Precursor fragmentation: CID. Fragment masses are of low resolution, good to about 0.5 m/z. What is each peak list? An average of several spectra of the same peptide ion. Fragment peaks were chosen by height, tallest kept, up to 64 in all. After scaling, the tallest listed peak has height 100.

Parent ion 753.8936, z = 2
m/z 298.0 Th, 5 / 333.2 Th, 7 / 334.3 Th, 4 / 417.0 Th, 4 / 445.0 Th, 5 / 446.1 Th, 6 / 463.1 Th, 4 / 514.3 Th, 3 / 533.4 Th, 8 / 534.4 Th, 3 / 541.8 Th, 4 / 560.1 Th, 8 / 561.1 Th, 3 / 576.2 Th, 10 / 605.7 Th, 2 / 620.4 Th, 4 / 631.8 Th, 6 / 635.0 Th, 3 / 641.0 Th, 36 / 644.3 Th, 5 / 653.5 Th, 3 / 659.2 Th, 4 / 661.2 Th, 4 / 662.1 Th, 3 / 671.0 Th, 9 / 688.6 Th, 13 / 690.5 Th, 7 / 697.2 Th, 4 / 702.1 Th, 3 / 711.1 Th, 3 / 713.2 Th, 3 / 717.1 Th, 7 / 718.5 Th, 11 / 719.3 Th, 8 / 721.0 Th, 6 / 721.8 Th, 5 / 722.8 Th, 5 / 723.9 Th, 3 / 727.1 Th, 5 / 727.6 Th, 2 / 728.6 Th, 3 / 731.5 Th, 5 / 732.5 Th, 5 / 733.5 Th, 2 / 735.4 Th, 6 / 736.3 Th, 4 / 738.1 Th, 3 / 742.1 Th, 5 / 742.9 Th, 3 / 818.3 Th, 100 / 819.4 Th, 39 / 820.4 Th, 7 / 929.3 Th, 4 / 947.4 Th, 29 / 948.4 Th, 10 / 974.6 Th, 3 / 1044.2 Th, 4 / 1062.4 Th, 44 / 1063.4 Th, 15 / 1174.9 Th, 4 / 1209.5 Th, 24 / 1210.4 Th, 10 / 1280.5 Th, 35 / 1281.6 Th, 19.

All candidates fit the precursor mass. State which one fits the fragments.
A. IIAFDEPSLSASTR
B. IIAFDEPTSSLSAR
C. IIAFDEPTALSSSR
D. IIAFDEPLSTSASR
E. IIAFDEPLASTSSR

Chosen: B (IIAFDEPTSSLSAR).

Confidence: 99%
Fragment assignments: b3 = 298.0, y3 = 333.2, y4 = 446.1, y5 = 533.4, y5 iso1 = 534.4, b5 = 560.1, b5 iso1 = 561.1, y6 = 620.4, y12^2+ = 641.0, a6 = 661.2, b6-18 = 671.0, y8 = 818.3, y8 iso1 = 819.4, y9-18 = 929.3, y9 = 947.4, y9 iso1 = 948.4, y10 = 1062.4, y10 iso1 = 1063.4, y11 = 1209.5, y11 iso1 = 1210.4, y12 = 1280.5, y12 iso1 = 1281.6